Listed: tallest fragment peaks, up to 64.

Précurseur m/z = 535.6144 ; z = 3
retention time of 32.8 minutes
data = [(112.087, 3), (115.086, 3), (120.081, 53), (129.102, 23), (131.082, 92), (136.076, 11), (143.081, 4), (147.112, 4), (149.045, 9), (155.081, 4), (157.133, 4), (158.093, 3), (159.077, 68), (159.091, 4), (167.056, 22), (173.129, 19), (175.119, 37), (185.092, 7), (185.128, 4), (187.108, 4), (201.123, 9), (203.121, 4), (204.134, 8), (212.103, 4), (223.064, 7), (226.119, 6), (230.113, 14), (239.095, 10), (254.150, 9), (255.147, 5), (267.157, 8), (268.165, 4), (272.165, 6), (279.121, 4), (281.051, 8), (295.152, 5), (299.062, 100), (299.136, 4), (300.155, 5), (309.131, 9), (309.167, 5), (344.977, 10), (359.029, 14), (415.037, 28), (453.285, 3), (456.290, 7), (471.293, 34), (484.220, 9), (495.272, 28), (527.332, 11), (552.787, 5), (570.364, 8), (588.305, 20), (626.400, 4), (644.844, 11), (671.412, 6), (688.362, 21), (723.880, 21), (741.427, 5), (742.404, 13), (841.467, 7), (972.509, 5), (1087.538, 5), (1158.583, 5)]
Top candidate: SAASLADMVWRLER
Chance of being right: 0.99
Mods: none
Elemental formula: C69H113N21O21S
Calculated mass: 1603.8141 Da
Mass error: +4.5 ppm
Intensity explained: 47%
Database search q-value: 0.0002
Protein match: Uncharacterized protein (NITMOv2_2413, A0A0K2GD02)
Observed mass: 1603.821 Da
Fragment annotation:
imm(R-NH3)	112.087
AA-CO internal	115.086
a2	131.082
AA internal	143.081
LA-CO internal	157.133
y1-NH3	158.093
b2	159.077
imm(W)	159.091
SL-CO internal	173.129
y1	175.119
LA internal	185.128
SL internal	201.123
b3-H2O	212.103
b3	230.113
b4-H2O	299.136
LAD internal	300.155
y7^2+	495.272
y8^2+	552.787
y9^2+	588.305
y10^2+	644.844
y11^2+	688.362
y12^2+	723.880
y5-NH3	742.404
y6-NH3	841.467
y7-NH3	972.509
y8-NH3	1087.538
y9-NH3	1158.583

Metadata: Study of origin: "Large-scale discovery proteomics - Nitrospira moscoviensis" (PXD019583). The biological material was derived from Nitrospira moscoviensis. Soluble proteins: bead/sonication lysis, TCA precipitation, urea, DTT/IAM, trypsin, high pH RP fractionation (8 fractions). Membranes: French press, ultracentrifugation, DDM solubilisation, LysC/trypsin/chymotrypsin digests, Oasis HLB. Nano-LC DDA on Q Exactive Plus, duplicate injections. Proteolysis: trypsin.